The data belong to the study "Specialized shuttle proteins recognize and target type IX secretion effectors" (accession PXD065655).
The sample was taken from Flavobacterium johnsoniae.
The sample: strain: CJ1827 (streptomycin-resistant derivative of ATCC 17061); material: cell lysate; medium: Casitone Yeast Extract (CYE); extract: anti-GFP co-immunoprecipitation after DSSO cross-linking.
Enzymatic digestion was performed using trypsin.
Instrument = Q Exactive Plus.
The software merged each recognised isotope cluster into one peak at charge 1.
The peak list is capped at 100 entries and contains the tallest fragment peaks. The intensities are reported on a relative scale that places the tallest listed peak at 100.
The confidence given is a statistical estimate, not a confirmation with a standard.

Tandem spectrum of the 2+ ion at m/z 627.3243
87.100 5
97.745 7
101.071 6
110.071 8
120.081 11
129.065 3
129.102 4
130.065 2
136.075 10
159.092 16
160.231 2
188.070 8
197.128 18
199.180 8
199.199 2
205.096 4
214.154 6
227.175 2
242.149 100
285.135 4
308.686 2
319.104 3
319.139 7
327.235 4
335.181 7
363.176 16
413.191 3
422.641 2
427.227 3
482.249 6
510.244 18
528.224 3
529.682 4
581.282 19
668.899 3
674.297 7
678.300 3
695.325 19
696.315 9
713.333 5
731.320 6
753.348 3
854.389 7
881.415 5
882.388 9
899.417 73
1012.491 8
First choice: GAILPAGHFANW
Match confidence: 0.99
Other candidates: none
Modifications: none
Chemical formula: C60H84N16O14
Intensity explained: 70%
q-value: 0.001
Measured neutral mass: 1252.634 Da
Specificity: one end was not made by the enzyme
Residues the ladder does not order: G1-A2, P5-A6, H8-A10
Fragment ions: a2 (101.071); immonium H (110.071); immonium F (120.081); b2 (129.065); immonium W (159.092); internal IL-CO (199.180); y1 (205.096); a3 (214.154); internal IL (227.175); b3 (242.149); internal HF (285.135); y2 (319.139); internal PAGH (363.176); internal AGHF (413.191); internal PAGHF (510.244); internal PAGHFA (581.282); y5 (674.297); y6 (731.320); y8-NH3 (882.388); y8 (899.417); y9 (1012.491)